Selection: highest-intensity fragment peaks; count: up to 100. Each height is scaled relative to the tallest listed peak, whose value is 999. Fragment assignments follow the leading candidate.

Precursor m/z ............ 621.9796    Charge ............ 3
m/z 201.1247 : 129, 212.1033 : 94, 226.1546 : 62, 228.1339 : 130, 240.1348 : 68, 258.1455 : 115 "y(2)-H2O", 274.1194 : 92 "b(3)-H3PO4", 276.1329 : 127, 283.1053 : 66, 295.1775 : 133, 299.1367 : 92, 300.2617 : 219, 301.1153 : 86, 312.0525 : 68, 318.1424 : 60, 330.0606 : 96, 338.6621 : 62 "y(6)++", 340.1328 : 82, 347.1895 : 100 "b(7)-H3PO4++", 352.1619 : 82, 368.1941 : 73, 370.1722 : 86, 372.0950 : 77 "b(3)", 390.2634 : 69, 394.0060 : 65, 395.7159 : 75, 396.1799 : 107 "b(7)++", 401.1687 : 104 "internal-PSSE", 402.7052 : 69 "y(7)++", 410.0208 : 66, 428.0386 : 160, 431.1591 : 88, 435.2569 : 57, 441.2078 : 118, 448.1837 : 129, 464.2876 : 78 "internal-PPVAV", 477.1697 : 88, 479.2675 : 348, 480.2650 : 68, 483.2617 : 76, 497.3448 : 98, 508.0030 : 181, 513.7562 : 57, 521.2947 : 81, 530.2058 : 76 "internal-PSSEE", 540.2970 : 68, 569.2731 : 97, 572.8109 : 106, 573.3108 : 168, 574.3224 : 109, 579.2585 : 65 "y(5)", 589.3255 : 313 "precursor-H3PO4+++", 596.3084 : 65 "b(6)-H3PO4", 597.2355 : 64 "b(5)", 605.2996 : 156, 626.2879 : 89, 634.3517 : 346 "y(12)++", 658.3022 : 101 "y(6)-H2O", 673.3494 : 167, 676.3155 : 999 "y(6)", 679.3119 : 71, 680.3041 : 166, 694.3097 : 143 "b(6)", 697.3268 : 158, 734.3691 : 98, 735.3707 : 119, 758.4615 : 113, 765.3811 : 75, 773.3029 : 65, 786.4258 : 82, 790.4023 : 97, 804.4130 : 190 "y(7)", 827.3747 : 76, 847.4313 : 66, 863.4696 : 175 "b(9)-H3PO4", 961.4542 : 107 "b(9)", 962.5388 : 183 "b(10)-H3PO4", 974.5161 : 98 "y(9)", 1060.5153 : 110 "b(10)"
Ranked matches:
#1 FGS(ph)PKPPVAVKPSSEEK, very high
Calculated monoisotopic mass: 1862.9179 Da
Mass error: -0.5 ppm
Backbone bonds with an ion: 9 of 16
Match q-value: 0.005
Precursor neutral mass: 1862.917 Da
Order taken from the database: F1-S3, P4-K5, S13-K17

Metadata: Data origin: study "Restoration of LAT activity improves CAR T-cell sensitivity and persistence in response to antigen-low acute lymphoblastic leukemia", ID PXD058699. Source species: Homo sapiens. Sample conditions: strain: Jurkat (CD22BBz CAR clone) co-incubated with NALM6; material: cells; time: 15 min co-incubation; extract: phosphopeptides (TiO2 and Fe-NTA enrichment); fraction: high pH fraction 5. Peptides were produced with trypsin as the protease. Acquired on Q Exactive HF-X with HCD.